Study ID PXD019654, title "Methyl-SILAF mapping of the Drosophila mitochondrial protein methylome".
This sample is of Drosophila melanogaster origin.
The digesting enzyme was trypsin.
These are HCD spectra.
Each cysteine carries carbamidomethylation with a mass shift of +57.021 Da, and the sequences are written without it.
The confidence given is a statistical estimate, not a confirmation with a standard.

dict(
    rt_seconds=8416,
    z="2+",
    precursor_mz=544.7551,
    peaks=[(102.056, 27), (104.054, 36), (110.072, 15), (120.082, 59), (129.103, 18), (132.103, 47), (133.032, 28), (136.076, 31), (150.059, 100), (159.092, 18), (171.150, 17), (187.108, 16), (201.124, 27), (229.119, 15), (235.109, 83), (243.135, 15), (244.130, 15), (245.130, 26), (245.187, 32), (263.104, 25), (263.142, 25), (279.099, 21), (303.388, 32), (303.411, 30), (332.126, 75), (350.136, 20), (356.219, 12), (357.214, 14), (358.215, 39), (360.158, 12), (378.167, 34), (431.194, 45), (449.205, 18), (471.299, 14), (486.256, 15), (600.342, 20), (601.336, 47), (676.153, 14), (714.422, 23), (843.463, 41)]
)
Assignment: DFSVVYDLM
Confidence: 0.99
Runners-up: none
PTMs: none | Formula: C50H73N9O16S | Precursor mass error: +5.6 ppm | Intensity explained: 53% | Cleavages seen: 6 of 8 | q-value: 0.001 | Measured neutral mass: 1087.496 Da | Order taken from the database: D1-F2, V5-Y6
Fragment annotation:
ion	m/z
immonium M	104.054
immonium F	120.082
immonium Y	136.076
y1	150.059
internal SV	187.108
internal DL-CO	201.124
internal DL	229.119
a2	235.109
b2	263.104
y2	263.142
internal YD	279.099
b3-H2O	332.126
b3	350.136
y3-H2O	360.158
y3	378.167
b4-H2O	431.194
b4	449.205